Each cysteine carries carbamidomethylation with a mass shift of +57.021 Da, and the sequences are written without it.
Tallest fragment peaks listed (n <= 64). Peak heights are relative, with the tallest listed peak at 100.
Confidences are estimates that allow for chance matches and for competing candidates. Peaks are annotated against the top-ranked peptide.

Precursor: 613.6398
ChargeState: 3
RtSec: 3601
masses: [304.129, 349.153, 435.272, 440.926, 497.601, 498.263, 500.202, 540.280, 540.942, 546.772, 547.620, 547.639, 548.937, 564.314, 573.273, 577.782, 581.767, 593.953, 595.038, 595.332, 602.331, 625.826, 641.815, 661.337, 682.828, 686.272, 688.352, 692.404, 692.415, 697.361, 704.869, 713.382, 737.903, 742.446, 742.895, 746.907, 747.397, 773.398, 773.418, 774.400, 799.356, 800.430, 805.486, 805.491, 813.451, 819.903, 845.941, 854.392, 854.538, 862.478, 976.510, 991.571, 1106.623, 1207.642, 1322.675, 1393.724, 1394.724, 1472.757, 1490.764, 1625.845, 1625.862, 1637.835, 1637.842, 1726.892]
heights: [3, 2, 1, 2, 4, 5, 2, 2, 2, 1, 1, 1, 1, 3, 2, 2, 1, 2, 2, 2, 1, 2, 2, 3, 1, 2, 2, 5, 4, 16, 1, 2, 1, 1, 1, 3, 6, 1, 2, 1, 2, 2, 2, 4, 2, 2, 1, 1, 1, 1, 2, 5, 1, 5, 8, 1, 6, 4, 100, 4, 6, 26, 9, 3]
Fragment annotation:
1490.764: y12
1637.835: y13
697.361: y11++
1322.675: y10
1207.642: y9
991.571: y7
692.404: y5
1472.757: y12-H2O
805.491: y6
564.314: y4
349.153: b3
688.352: y11-H2O++
500.202: PADTD internal
435.272: y3
1393.724: y11
Putative IDs:
#1 SNFPADTDWLKEIFR, secure
Precursor error: -1.3 ppm; Protein match: SusC/RagA family TonB-linked outer membrane protein (D1632_13015, A0A3M7L928); Neutral mass: 1837.898 Da; Residues whose order the peaks leave open: S1-N2, T7-D8, I13-R15

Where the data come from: Sample organism: Chryseobacterium nematophagum. Sample details: material: culture supernatant (secreted proteins); time: overnight culture; extract: TCA precipitation. Proteins were digested with trypsin. The experiment used timsTOF HT as its mass spectrometer.